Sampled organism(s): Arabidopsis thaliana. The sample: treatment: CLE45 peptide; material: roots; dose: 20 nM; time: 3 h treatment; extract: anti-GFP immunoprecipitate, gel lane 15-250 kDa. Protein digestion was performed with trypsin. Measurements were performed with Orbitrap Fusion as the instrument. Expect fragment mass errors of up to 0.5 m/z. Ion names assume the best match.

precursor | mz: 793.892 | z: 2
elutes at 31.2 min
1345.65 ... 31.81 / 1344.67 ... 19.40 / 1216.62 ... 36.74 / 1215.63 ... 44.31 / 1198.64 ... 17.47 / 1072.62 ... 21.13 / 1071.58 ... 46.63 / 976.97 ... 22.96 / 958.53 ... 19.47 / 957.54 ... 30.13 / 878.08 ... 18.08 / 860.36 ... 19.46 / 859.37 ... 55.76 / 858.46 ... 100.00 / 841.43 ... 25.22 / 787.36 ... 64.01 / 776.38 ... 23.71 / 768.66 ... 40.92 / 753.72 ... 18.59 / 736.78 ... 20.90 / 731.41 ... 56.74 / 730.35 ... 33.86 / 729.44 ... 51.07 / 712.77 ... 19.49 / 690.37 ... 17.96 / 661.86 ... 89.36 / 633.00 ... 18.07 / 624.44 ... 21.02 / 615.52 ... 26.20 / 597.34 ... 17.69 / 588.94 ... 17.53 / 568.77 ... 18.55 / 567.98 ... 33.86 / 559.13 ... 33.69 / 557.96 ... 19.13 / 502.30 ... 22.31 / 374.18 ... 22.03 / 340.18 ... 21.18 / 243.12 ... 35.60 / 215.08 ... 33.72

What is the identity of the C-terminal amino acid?
Arginine, R.

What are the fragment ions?
374.18: y3 +AQR, 502.30: y4 +Q, 615.52: y5 +L, 729.44: y6 +N, 858.46: y7 +E, 957.54: y8 +V, 1071.58: y9 +N, 1215.63: y11 +GS, 1344.67: y12 +E, 243.12: b2 +LE, 597.34: y5-H2O, 1198.64: y11-NH3, 215.08: a2, 841.43: b8-NH3 or y7-NH3, 859.37: y7 13C, 958.53: y8 13C, 1072.62: y9 13C, 1216.62: y11 13C

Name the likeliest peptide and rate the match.
LEEGSNVENLQAQR (99%)

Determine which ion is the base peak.
The peak at m/z 858.46 is y7: the last 7 residues (ENLQAQR), charge 1+.

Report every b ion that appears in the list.
b2.

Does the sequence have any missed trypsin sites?
Zero.